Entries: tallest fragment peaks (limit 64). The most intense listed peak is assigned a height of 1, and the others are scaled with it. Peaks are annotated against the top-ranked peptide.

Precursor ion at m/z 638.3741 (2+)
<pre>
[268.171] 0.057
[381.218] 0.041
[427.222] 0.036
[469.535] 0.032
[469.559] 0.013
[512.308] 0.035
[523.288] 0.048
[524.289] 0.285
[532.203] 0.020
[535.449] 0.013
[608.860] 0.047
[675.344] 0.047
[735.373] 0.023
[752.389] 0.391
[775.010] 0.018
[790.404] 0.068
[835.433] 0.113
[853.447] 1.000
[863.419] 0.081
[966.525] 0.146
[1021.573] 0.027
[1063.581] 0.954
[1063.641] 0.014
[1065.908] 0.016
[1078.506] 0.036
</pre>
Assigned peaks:
  524.289 y4
  752.389 y6 +DI
  853.447 y7 +T
  427.222 y7^2
  966.525 y8 +L
  1063.581 y9 +P
  735.373 y6-17
  835.433 y7-18
  523.288 y9-18^2
Peptide: LVPLTDISYVR
Confidence: secure, 99%
Calculated monoisotopic mass: 1274.7234 Da
Error: +8.0 ppm
Explained intensity: 84%
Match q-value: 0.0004
Measured neutral mass: 1274.734 Da
Residues the ladder does not order: L1-V2, D6-I7, S8-R11

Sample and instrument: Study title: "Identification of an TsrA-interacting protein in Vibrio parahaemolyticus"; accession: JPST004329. The study asks how the small protein TsrA represses the type III secretion system 2 regulator VtrB in Vibrio parahaemolyticus. His-tagged TsrA on Ni-NTA beads was incubated with bacterial lysate, and a co-purifying band of about 17 kDa was cut from an SDS-PAGE gel and identified by LC-MS/MS. Experimental condition: organism: Vibrio parahaemolyticus; strain: RIMD2210633. Protease for the digest: trypsin.